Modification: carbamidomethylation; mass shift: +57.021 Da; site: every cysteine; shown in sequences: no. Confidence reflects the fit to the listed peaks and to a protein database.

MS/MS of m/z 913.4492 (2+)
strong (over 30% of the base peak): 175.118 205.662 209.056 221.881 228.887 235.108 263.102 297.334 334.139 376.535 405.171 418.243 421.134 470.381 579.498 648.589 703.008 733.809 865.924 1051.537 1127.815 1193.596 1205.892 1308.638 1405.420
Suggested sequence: DFAALDAAHPTGHVTFR
How sure: 90%
Runners-up: none in contention
Mods: none
Calculated monoisotopic mass: 1824.8907 Da
Explained intensity: 36%
Bonds covered: 6 of 16
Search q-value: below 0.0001
Source protein: Membrane protein insertase YidC (oxaA, A0A0K2G780)
Protein positions: 162-178
Taxon: Nitrospira moscoviensis
Explained peaks: 175.118 y_1, 1051.537 y_9, 1308.638 y_12, 263.102 b_2, 334.139 b_3, 405.171 b_4, 235.108 a_2

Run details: The material is from Nitrospira moscoviensis. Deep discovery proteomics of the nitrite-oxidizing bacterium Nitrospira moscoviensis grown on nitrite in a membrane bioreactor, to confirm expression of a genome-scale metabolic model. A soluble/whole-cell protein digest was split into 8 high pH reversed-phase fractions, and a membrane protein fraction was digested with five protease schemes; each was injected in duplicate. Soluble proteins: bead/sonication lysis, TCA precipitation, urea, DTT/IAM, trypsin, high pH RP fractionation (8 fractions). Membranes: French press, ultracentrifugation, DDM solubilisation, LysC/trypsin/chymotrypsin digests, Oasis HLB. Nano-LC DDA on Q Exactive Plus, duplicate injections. Sample conditions: run type: fraction series; strain: M-1; genome: NZ_CP011801.1; material: cells; medium: NOB mineral salts medium with nitrite; setting: membrane bioreactor, steady state; extract: soluble protein fraction, high pH reversed-phase fractionated; fraction: high pH fraction 6. Enzyme used for proteolysis: trypsin.